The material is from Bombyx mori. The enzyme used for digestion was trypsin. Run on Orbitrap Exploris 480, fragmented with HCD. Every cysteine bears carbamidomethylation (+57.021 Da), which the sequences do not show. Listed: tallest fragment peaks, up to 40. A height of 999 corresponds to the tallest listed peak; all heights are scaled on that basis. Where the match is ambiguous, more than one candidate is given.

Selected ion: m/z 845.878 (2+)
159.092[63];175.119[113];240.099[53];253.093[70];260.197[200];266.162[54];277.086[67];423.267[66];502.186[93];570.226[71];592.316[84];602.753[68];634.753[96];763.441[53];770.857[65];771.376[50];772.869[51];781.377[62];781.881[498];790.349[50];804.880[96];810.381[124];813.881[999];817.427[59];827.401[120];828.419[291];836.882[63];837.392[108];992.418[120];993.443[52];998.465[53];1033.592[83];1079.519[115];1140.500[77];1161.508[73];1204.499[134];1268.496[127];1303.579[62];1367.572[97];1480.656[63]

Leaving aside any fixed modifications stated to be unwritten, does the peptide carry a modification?
Yes. To be listed: oxidation on M2 and oxidation on M9.

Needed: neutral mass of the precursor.
Subtract 1.00728 from the m/z and multiply the result by 2: 1689.741 Da.

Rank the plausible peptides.
EM(ox)LREDAMM(ox)EYLK - 95%

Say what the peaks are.
260.197,y2
277.086,b2
570.226,b9++
634.753,b10++
790.349,b6
813.881,precursor-CH4SO++
836.882,precursor-H2O++
992.418,b8
1204.499,b10-CH4SO
1268.496,b10

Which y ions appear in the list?
y2.

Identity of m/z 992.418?
m/z 992.418 is due to b8, that is, the first 8 residues (EMLREDAM), charge 1+.